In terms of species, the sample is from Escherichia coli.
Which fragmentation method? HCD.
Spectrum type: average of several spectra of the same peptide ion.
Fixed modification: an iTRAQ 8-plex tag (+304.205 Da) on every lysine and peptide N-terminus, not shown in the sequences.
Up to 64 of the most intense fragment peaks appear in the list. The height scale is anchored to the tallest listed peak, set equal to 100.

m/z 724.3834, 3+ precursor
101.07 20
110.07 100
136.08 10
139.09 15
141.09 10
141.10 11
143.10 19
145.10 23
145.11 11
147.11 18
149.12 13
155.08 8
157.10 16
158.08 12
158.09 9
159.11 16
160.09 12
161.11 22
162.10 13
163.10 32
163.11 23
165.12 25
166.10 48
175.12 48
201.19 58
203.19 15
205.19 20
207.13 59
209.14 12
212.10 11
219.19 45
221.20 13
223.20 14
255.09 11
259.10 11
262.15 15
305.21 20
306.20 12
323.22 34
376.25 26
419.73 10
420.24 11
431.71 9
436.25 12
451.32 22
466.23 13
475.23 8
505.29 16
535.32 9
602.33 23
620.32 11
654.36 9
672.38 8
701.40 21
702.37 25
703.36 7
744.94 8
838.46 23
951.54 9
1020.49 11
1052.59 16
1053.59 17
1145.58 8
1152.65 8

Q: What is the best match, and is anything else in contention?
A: AEDNQSAVTIHVLQGER
ID confidence: high, 99%

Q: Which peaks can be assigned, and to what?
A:
* 101.07 = imm. Q
* 110.07 = imm. H
* 158.09 = y1-NH3+
* 175.12 = y1+
* 305.21 = whole tag
* 376.25 = b1+
* 419.73 = y7++
* 505.29 = b2+
* 602.33 = y5+
* 620.32 = b3+
* 701.40 = y6+
* 838.46 = y7+
* 951.54 = y8+
* 1020.49 = b7+
* 1052.59 = y9+
* 1053.59 = y9+ 13C

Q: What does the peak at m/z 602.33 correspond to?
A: The ion observed at m/z 602.33 is y5+. It represents the last 5 residues (LQGER), charge 1+.

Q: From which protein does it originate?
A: Chaperone protein DnaK (dnaK, P0A6Y8), residues 429 to 445.

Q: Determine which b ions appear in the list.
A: b1, b2, b3 and b7.

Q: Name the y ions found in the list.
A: y1, y5, y6, y7, y8 and y9.